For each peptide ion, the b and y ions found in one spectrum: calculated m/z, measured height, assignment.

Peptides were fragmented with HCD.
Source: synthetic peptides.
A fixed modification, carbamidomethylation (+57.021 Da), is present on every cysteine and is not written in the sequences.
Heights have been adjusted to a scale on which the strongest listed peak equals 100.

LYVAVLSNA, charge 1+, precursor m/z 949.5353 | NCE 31
m/z=204.098, I=13 "y2" / m/z=277.155, I=97 "b2" / m/z=291.130, I=11 "y3" / m/z=376.223, I=100 "b3" / m/z=404.214, I=7 "y4" / m/z=447.260, I=82 "b4" /
m/z=503.282, I=5 "y5" / m/z=546.329, I=42 "b5" / m/z=574.320, I=3 "y6" / m/z=659.413, I=9 "b6" / m/z=746.445, I=6 "b7"

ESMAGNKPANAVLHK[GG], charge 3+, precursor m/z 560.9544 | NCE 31
m/z=217.082, I=26 "b2" / m/z=261.156, I=17 "y1" / m/z=348.122, I=4 "b3" / m/z=398.215, I=20 "y2" / m/z=482.272, I=9 "y8(2+)" / m/z=511.299, I=21 "y3" /
m/z=546.320, I=16 "y9(2+)" / m/z=603.341, I=19 "y10(2+)" / m/z=610.367, I=18 "y4" / m/z=631.852, I=80 "y11(2+)" / m/z=667.370, I=100 "y12(2+)" / m/z=681.404, I=11 "y5" /
m/z=710.854, I=8 "b14(2+)" / m/z=732.891, I=41 "y13(2+)" / m/z=776.407, I=8 "y14(2+)" / m/z=795.447, I=8 "y6" / m/z=866.484, I=8 "y7" / m/z=963.537, I=69 "y8"

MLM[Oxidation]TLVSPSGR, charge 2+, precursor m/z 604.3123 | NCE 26
m/z=175.119, I=3 "y1" / m/z=232.140, I=2 "y2" / m/z=245.132, I=47 "b2" / m/z=392.167, I=12 "b3" / m/z=416.225, I=100 "y4" / m/z=482.250, I=13 "y9(2+)" /
m/z=493.215, I=9 "b4" / m/z=503.257, I=47 "y5" / m/z=538.792, I=8 "y10(2+)" / m/z=602.326, I=54 "y6" / m/z=606.299, I=14 "b5" / m/z=705.367, I=9 "b6" /
m/z=715.410, I=12 "y7" / m/z=792.399, I=15 "b7" / m/z=816.457, I=35 "y8" / m/z=963.493, I=13 "y9"

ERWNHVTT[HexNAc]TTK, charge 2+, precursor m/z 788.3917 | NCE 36
m/z=147.113, I=34 "y1" / m/z=248.160, I=98 "y2" / m/z=349.208, I=62 "y3" / m/z=362.170, I=67 "b5(2+)" / m/z=411.704, I=32 "b6(2+)" / m/z=462.228, I=59 "b7(2+)" /
m/z=723.332, I=83 "b5" / m/z=822.401, I=100 "b6" / m/z=923.448, I=32 "b7" / m/z=1227.575, I=21 "b8" / m/z=1328.623, I=25 "b9"

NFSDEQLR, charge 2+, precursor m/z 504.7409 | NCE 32
m/z=175.119, I=11 "y1" / m/z=262.119, I=11 "b2" / m/z=288.203, I=5 "y2" / m/z=349.151, I=2 "b3" / m/z=416.262, I=9 "y3" / m/z=545.304, I=23 "y4" /
m/z=660.331, I=28 "y5" / m/z=747.363, I=100 "y6" / m/z=894.432, I=5 "y7"

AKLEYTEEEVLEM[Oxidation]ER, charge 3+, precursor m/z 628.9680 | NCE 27
m/z=175.119, I=6 "y1" / m/z=200.139, I=7 "b2" / m/z=304.162, I=6 "y2" / m/z=347.165, I=24 "y5(2+)" / m/z=396.700, I=8 "y6(2+)" / m/z=442.266, I=7 "b4" /
m/z=451.197, I=22 "y3" / m/z=482.735, I=4 "b8(2+)" / m/z=547.256, I=9 "b9(2+)" / m/z=580.240, I=75 "y4" / m/z=596.790, I=5 "b10(2+)" / m/z=605.329, I=9 "b5" /
m/z=693.324, I=100 "y5" / m/z=706.377, I=6 "b6" / m/z=792.392, I=29 "y6" / m/z=835.420, I=13 "b7" / m/z=921.435, I=12 "y7" / m/z=964.462, I=19 "b8" /
m/z=1050.477, I=6 "y8" / m/z=1093.505, I=57 "b9" / m/z=1192.573, I=24 "b10"

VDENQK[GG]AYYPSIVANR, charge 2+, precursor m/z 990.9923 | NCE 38
m/z=175.119, I=19 "y1" / m/z=215.103, I=13 "b2" / m/z=289.162, I=8 "y2" / m/z=344.145, I=6 "b3" / m/z=360.199, I=15 "y3" / m/z=458.188, I=11 "b4" /
m/z=459.267, I=17 "y4" / m/z=572.352, I=5 "y5" / m/z=586.247, I=8 "b5" / m/z=659.383, I=7 "y6" / m/z=756.436, I=100 "y7" / m/z=919.500, I=54 "y8" /
m/z=1082.563, I=55 "y9" / m/z=1153.600, I=79 "y10" / m/z=1395.738, I=18 "y11" / m/z=1523.797, I=3 "y12"

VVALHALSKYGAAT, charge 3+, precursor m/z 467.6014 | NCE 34
m/z=120.066, I=33 "y1" / m/z=191.103, I=15 "y2" / m/z=199.144, I=39 "b2" / m/z=260.666, I=3 "b5(2+)" / m/z=262.140, I=1 "y3" / m/z=270.181, I=7 "b3" /
m/z=296.184, I=1 "b6(2+)" / m/z=319.161, I=2 "y4" / m/z=405.721, I=2 "y8(2+)" / m/z=441.240, I=7 "y9(2+)" / m/z=482.225, I=7 "y5" / m/z=509.769, I=100 "y10(2+)" /
m/z=520.324, I=3 "b5" / m/z=566.311, I=9 "y11(2+)" / m/z=591.361, I=4 "b6" / m/z=601.830, I=23 "y12(2+)" / m/z=610.320, I=10 "y6" / m/z=651.364, I=18 "y13(2+)" /
m/z=697.352, I=24 "y7" / m/z=704.445, I=2 "b7" / m/z=810.436, I=27 "y8" / m/z=881.473, I=35 "y9" / m/z=1018.532, I=8 "y10"

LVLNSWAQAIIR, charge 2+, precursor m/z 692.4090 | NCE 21
m/z=175.119, I=18 "y1" / m/z=213.160, I=57 "b2" / m/z=288.203, I=22 "y2" / m/z=326.244, I=24 "b3" / m/z=401.287, I=13 "y3" / m/z=440.287, I=16 "b4" /
m/z=472.324, I=19 "y4" / m/z=527.319, I=17 "b5" / m/z=529.791, I=4 "y9(2+)" / m/z=586.333, I=100 "y10(2+)" / m/z=600.383, I=22 "y5" / m/z=635.867, I=6 "y11(2+)" /
m/z=671.420, I=64 "y6" / m/z=713.398, I=13 "b6" / m/z=784.435, I=5 "b7" / m/z=857.499, I=44 "y7" / m/z=912.494, I=5 "b8" / m/z=944.531, I=45 "y8" /
m/z=983.531, I=7 "b9" / m/z=1058.574, I=56 "y9" / m/z=1096.615, I=10 "b10" / m/z=1171.658, I=46 "y10" / m/z=1209.699, I=7 "b11"

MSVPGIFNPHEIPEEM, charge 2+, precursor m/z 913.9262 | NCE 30
m/z=150.058, I=9 "y1" / m/z=219.080, I=24 "b2" / m/z=279.101, I=9 "y2" / m/z=318.148, I=7 "b3" / m/z=408.144, I=2 "y3" / m/z=472.222, I=2 "b5" /
m/z=505.196, I=100 "y4" / m/z=618.280, I=10 "y5" / m/z=710.358, I=2 "b13(2+)" / m/z=755.356, I=44 "y13(2+)" / m/z=804.890, I=3 "y14(2+)" / m/z=846.418, I=2 "b8" /
m/z=884.382, I=8 "y7" / m/z=981.435, I=21 "y8" / m/z=1095.478, I=7 "y9" / m/z=1209.572, I=7 "b11" / m/z=1242.546, I=15 "y10" / m/z=1322.656, I=12 "b12" /
m/z=1355.630, I=3 "y11" / m/z=1412.651, I=5 "y12" / m/z=1509.704, I=35 "y13"

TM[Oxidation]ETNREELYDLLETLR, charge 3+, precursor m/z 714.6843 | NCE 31
m/z=175.119, I=31 "y1" / m/z=249.090, I=36 "b2" / m/z=288.203, I=6 "y2" / m/z=372.734, I=2 "y6(2+)" / m/z=375.166, I=3 "b6(2+)" / m/z=378.133, I=8 "b3" /
m/z=389.251, I=36 "y3" / m/z=439.687, I=8 "b7(2+)" / m/z=504.209, I=38 "b8(2+)" / m/z=518.293, I=89 "y4" / m/z=560.751, I=16 "b9(2+)" / m/z=631.377, I=100 "y5" /
m/z=642.282, I=4 "b10(2+)" / m/z=699.796, I=27 "b11(2+)" / m/z=744.461, I=66 "y6" / m/z=749.325, I=4 "b6" / m/z=775.415, I=4 "y12(2+)" / m/z=832.436, I=11 "y13(2+)" /
m/z=859.488, I=84 "y7" / m/z=878.367, I=5 "b7" / m/z=882.960, I=27 "y14(2+)" / m/z=947.481, I=88 "y15(2+)" / m/z=1007.410, I=34 "b8" / m/z=1020.999, I=4 "y16(2+)" /
m/z=1022.552, I=42 "y8" / m/z=1120.494, I=23 "b9" / m/z=1135.636, I=11 "y9" / m/z=1398.584, I=12 "b11" / m/z=1511.668, I=2 "b12"

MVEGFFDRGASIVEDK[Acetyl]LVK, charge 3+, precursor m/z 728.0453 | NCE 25
m/z=147.113, I=4 "y1" / m/z=231.116, I=24 "b2" / m/z=360.159, I=5 "b3" / m/z=417.180, I=1 "b4" / m/z=436.758, I=3 "y7(2+)" / m/z=529.371, I=2 "y4" /
m/z=555.755, I=1 "b10(2+)" / m/z=599.271, I=2 "b11(2+)" / m/z=644.398, I=3 "y5" / m/z=678.896, I=2 "y12(2+)" / m/z=705.348, I=2 "b13(2+)" / m/z=736.409, I=3 "y13(2+)" /
m/z=773.440, I=11 "y6" / m/z=809.944, I=13 "y14(2+)" / m/z=872.509, I=13 "y7" / m/z=883.478, I=8 "y15(2+)" / m/z=911.989, I=36 "y16(2+)" / m/z=976.510, I=100 "y17(2+)" /
m/z=1026.044, I=15 "y18(2+)" / m/z=1072.625, I=2 "y9" / m/z=1110.504, I=2 "b10" / m/z=1197.536, I=3 "b11" / m/z=1310.620, I=2 "b12"

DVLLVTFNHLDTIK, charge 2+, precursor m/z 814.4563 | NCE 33
m/z=147.113, I=21 "y1" / m/z=215.103, I=77 "b2" / m/z=260.197, I=7 "y2" / m/z=328.187, I=100 "b3" / m/z=361.245, I=7 "y3" / m/z=441.271, I=28 "b4" /
m/z=476.271, I=5 "y4" / m/z=494.267, I=3 "y8(2+)" / m/z=540.339, I=4 "b5" / m/z=544.790, I=8 "y9(2+)" / m/z=589.356, I=10 "y5" / m/z=594.325, I=10 "y10(2+)" /
m/z=634.338, I=3 "b11(2+)" / m/z=650.867, I=3 "y11(2+)" / m/z=707.409, I=7 "y12(2+)" / m/z=726.414, I=9 "y6" / m/z=840.457, I=12 "y7" / m/z=987.526, I=16 "y8" /
m/z=1088.573, I=60 "y9" / m/z=1187.642, I=33 "y10" / m/z=1300.726, I=15 "y11" / m/z=1368.716, I=6 "b12"